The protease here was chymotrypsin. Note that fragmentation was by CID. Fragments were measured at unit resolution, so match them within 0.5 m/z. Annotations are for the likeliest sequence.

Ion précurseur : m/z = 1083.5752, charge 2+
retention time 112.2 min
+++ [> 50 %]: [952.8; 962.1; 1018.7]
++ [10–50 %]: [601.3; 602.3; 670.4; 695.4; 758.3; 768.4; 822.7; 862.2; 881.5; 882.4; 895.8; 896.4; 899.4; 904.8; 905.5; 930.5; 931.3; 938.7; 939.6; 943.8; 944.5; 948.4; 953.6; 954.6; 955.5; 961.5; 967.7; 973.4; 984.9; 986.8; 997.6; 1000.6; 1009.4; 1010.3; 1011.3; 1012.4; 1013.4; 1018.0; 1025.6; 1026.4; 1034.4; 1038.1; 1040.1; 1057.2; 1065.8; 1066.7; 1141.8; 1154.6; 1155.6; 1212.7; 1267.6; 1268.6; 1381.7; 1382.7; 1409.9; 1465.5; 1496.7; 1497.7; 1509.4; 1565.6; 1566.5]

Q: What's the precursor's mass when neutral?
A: Using (m/z − 1.00728) × 2, the mass is 2165.136 Da.

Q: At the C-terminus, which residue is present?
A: L/I, leucine or isoleucine.

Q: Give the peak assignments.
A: 670.4 -> y6; 695.4 -> b7; 768.4 -> a8 or y7-NH3; 881.5 -> y8-H2O; 899.4 -> y8; 961.5 -> b19++; 1018.0 -> b20++; 1025.6 -> b11; 1154.6 -> b12; 1155.6 -> b12 13C; 1212.7 -> y11; 1267.6 -> b13; 1268.6 -> b13 13C; 1381.7 -> b14; 1382.7 -> b14 13C; 1496.7 -> b15; 1497.7 -> b15 13C

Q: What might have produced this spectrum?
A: {"AAERGPITSAAELNDPQSILL": "99%"}